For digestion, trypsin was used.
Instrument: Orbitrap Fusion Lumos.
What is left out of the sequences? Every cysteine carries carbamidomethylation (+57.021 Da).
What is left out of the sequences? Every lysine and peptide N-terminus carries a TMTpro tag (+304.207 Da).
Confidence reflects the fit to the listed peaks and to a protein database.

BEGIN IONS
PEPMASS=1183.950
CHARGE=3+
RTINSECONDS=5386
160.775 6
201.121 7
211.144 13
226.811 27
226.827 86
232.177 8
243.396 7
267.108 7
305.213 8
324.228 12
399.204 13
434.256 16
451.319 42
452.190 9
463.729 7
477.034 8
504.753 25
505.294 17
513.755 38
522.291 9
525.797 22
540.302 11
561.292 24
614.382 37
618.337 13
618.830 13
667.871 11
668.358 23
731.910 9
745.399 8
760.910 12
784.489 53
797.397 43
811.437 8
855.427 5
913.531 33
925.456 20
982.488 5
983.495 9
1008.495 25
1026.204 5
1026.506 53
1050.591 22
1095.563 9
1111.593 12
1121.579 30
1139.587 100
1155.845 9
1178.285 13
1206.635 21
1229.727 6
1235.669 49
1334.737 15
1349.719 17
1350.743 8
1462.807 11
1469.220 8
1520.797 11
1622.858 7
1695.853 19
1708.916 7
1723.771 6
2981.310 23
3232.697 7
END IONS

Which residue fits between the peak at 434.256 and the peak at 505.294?
That is a gap of 71.038, so it matches alanine (A) (residue mass 71.037).

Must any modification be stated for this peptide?
Negative.

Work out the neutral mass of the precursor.
The m/z less the proton mass (1.00728), all multiplied by 3, is 3548.828 Da.

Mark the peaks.
201.121 internal-LS | 211.144 internal-LP | 267.108 internal-HE | 305.213 intact tag | 324.228 internal-LPL | 434.256 b1 | 451.319 y1 | 452.190 internal-GQHE | 505.294 b2 | 525.797 y6++ | 540.302 internal-PLLSE | 614.382 y2 | 618.337 y8++ | 667.871 y9++ | 668.358 b3 | 760.910 y10++ | 784.489 y4 | 797.397 b4 | 811.437 y11++ | 913.531 y5 | 925.456 b5 | 1008.495 b6-H2O | 1026.506 b6 | 1050.591 y6 | 1111.593 a7 | 1121.579 b7-H2O | 1139.587 b7 | 1235.669 y8 | 1334.737 y9 | 1349.719 b9 | 1462.807 b10

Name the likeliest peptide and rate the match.
EAYEQTLPLLSEYSTWVGQHEGLYK (confidence 99%)

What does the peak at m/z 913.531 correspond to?
m/z 913.531 is assigned as y5, that is, the last 5 residues (EGLYK), charge 1+.

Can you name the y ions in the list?
y1, y2, y4, y5, y6, y8, y9, y10 and y11.

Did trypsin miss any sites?
Zero.